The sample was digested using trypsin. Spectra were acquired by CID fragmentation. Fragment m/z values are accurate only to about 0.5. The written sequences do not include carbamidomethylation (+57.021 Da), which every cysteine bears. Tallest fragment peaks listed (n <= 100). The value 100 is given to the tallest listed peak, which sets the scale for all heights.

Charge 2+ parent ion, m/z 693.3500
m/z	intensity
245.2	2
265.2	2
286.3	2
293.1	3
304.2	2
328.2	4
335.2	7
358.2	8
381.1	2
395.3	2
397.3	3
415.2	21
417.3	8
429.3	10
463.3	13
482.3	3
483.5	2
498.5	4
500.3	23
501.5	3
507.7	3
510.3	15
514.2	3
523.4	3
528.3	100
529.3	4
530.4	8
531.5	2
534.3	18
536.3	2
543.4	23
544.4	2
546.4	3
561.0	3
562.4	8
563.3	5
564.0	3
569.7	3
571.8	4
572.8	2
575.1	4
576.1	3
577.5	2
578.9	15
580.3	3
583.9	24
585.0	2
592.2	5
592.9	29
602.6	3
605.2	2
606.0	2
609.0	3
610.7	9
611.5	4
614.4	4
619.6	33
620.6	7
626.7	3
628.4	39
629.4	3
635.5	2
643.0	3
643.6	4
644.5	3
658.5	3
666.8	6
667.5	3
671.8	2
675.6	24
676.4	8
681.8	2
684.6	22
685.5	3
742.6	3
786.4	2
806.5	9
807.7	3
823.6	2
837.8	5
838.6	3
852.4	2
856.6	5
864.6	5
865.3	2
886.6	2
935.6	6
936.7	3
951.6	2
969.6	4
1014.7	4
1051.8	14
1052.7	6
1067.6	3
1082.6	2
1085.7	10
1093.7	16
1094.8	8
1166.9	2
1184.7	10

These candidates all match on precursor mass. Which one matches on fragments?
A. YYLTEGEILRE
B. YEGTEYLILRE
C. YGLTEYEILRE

Option B. b and y ions that find a matching peak: 9 for A, 14 for B and 11 for C.

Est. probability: 99%
Identified fragments: 304.2 y2+ | 417.3 y3+ | 530.4 y4+ | 806.5 y6+ | 935.6 y7+ | 1093.7 y9+ | 293.1 b2+ | 580.3 b5+ | 969.6 b8+ | 1082.6 b9+ | 619.6 b10++ | 562.4 b5-H2O+ | 265.2 a2+ | 684.6 precursor-H2O++ | 531.5 y4+ isotope | 936.7 y7+ isotope | 1094.8 y9+ isotope